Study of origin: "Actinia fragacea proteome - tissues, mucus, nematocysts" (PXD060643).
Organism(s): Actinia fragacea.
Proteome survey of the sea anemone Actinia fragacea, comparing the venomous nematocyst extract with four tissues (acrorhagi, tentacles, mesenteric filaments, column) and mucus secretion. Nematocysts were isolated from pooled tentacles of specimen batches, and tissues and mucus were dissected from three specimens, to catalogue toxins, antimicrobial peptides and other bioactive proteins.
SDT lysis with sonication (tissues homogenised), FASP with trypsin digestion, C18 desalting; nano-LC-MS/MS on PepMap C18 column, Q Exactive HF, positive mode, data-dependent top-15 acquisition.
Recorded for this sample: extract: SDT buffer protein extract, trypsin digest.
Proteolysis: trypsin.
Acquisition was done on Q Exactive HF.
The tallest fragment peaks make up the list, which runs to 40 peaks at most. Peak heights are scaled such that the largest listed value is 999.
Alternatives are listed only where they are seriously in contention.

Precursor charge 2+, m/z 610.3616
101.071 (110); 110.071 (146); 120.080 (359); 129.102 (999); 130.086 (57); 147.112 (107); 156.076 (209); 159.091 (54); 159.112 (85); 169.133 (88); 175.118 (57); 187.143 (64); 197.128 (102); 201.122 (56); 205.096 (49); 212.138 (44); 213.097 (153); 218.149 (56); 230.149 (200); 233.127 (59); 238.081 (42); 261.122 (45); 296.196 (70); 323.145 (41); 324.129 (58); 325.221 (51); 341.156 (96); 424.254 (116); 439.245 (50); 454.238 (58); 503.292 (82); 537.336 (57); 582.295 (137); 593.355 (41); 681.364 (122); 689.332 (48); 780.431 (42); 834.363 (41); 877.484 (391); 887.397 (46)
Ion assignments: 101.071 = Imm-Q, 110.071 = Imm-H, 156.076 = y1, 187.143 = a2, 197.128 = b2-18, 213.097 = y2, 296.196 = internal PVV, 323.145 = y3-18, 324.129 = y3-17, 325.221 = b3-18, 341.156 = y3, 424.254 = internal PVVGA, 439.245 = y9^2, 454.238 = y4, 503.292 = y10^2, 537.336 = internal PVVGAI, 582.295 = y6, 681.364 = y7, 780.431 = y8, 877.484 = y9
Sequence: LTKPVVGAIQGH
Match confidence: 0.99
Close rivals: none found
PTMs: none | Precursor mass error: +0.2 ppm | Intensity explained: 46% | Cleavages seen: 9 of 11 | Source protein: Uncharacterized protein LOC116295133 (LOC116295133, A0A6P8I1G1) | Location: 123-134 | Peptide ends: one end was not made by the enzyme